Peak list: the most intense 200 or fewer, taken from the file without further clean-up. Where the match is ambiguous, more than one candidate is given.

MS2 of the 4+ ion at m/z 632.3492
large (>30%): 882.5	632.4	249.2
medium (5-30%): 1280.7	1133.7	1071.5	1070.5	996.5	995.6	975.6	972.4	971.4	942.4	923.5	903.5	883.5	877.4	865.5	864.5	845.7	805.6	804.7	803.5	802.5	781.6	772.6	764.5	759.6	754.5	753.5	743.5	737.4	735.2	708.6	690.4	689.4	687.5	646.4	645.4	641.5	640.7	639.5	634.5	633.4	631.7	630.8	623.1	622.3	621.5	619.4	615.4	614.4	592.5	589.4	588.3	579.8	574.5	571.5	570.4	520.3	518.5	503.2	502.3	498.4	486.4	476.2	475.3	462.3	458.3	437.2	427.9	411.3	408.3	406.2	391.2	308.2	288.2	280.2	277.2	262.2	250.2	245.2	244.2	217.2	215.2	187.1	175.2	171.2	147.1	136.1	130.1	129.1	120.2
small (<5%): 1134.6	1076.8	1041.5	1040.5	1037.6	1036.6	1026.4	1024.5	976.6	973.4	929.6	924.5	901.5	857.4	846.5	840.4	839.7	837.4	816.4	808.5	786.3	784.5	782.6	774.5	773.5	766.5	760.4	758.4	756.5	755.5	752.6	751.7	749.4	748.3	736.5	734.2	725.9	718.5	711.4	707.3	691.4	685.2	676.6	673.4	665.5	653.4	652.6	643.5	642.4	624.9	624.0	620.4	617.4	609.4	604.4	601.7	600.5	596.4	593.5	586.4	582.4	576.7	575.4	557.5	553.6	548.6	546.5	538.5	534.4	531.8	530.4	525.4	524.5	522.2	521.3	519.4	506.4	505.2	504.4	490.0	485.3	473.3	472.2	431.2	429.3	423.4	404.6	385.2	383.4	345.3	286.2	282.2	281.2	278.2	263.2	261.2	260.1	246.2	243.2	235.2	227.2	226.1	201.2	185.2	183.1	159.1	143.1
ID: LGFGTFVDKPLAPFIDTHPNIVK
Certainty: near certain
Mods: none | Elemental formula: C121H184N28O31 | Theoretical neutral mass: 2525.3682 Da | Backbone bonds with an ion: 13 of 22 | From protein: Integrin beta (A0A913YC70) | Residues: 164-186 | Protein's organism: Exaiptasia diaphana | Observed mass: 2525.368 Da | Stretches of unproven order: L1-G2, F3-G4, T5-D8, P10-L11, P13-F14, N20-V22
Fragment matches: y1 = 147.1, y4 = 473.3, y5 = 570.4, y6 = 707.3, y7 = 808.5, y8 = 923.5, y9 = 1036.6, y11 = 1280.7, y12 2+ = 676.6, y14 2+ = 781.6, y15 2+ = 845.7, y19 2+ = 1076.8, b2 = 171.2, b8 = 837.4, b11 2+ = 588.3, b15 2+ = 802.5, y6-H2O = 689.4, imm(F) = 120.2, y8 M+1 = 924.5, y9 M+1 = 1037.6

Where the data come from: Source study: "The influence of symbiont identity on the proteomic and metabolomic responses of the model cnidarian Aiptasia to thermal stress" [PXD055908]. Taxonomy: Exaiptasia diaphana. Sample conditions: material: host tissue fraction (symbionts removed). Cleaved with trypsin. Fragmentation by HCD; spectra measured on Orbitrap Fusion Lumos. MS2 resolution: low (0.5 m/z tolerance).